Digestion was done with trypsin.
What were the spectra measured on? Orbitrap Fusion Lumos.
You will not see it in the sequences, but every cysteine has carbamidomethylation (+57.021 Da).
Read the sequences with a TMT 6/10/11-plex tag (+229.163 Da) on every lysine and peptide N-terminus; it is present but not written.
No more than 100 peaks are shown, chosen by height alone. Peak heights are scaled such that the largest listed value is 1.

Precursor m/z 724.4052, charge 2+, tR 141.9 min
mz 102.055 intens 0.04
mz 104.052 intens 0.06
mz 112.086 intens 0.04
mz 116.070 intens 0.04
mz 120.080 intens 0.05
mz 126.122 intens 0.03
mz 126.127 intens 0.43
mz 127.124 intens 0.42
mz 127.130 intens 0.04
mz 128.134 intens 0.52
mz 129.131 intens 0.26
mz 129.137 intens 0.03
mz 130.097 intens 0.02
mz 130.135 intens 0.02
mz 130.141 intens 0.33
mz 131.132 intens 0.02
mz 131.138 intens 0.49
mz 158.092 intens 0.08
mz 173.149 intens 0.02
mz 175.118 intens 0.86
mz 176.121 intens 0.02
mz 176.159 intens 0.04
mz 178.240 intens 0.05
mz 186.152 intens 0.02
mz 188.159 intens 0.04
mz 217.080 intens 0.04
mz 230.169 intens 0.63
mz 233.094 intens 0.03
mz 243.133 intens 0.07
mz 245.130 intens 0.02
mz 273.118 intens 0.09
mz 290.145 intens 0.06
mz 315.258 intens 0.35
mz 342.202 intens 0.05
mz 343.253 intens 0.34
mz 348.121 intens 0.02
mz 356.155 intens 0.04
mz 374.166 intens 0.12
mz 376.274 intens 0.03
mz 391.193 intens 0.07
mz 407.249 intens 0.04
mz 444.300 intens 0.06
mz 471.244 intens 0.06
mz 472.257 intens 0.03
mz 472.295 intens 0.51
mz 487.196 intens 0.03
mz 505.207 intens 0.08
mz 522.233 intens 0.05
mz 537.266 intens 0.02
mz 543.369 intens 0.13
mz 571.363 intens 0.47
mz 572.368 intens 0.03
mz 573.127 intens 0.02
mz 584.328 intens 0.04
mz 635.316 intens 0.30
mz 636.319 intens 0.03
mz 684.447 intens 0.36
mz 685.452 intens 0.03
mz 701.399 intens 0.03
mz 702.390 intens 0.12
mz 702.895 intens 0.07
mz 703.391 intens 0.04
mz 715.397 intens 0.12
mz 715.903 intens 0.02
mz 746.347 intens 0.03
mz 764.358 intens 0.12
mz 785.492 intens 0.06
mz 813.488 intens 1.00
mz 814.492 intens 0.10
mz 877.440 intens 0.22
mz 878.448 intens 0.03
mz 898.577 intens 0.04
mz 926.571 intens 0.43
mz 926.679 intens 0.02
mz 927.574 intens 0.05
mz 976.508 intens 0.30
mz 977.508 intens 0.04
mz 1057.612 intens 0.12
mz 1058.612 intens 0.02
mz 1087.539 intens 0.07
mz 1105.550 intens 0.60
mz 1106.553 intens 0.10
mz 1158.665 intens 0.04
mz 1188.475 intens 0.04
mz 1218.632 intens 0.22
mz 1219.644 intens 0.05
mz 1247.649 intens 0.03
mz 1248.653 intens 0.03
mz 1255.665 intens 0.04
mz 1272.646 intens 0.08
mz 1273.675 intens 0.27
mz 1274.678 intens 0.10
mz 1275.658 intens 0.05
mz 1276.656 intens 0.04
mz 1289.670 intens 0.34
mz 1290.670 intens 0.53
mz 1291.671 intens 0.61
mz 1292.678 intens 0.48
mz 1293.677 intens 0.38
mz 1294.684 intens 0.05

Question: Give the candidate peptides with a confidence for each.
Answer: IEVIEIMTDR
Estimated probability: 0.99
Other possibilities: none

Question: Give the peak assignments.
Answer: 102.06: imm(E) | 104.05: imm(M) | 112.09: imm(R-NH3) | 126.12: tag reporter | 126.13: tag reporter | 127.12: tag reporter | 127.13: tag reporter | 128.13: tag reporter | 129.13: tag reporter | 129.14: tag reporter | 130.14: tag reporter | 130.14: tag reporter | 131.13: tag reporter | 131.14: tag reporter | 158.09: y1-NH3 | 175.12: y1 | 176.12: y1 isotope | 217.08: internal TD | 230.17: cleaved tag | 233.09: internal MT | 243.13: internal IE | 245.13: internal IM | 273.12: y2-NH3 | 290.15: y2 | 315.26: a1 | 342.20: internal EVI | 343.25: b1 | 348.12: internal MTD | 374.17: y3-NH3 | 391.19: y3 | 444.30: a2 | 471.24: internal EVIE | 472.30: b2 | 505.21: y4-NH3 | 522.23: y4 | 543.37: a3 | 571.36: b3 | 572.37: b3 isotope | 635.32: y5 | 636.32: y5 isotope | 684.45: b4 | 685.45: b4 isotope | 715.40: precursor-H2O++ | 715.90: precursor-H2O++ isotope | 746.35: y6-H2O | 764.36: y6 | 785.49: a5 | 813.49: b5 | 814.49: b5 isotope | 877.44: y7 | 878.45: y7 isotope | 898.58: a6 | 926.57: b6 | 927.57: b6 isotope | 976.51: y8 | 977.51: y8 isotope | 1057.61: b7 | 1058.61: b7 isotope | 1087.54: y9-H2O | 1105.55: y9 | 1106.55: y9 isotope | 1158.67: b8 | 1255.67: b9-H2O | 1273.68: b9 | 1274.68: b9 isotope

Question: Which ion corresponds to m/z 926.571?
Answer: The ion at m/z 926.571 is b6, corresponding to the first 6 residues (IEVIEI), charge 1+.

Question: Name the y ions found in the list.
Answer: y1, y2, y3, y4, y5, y6, y7, y8 and y9.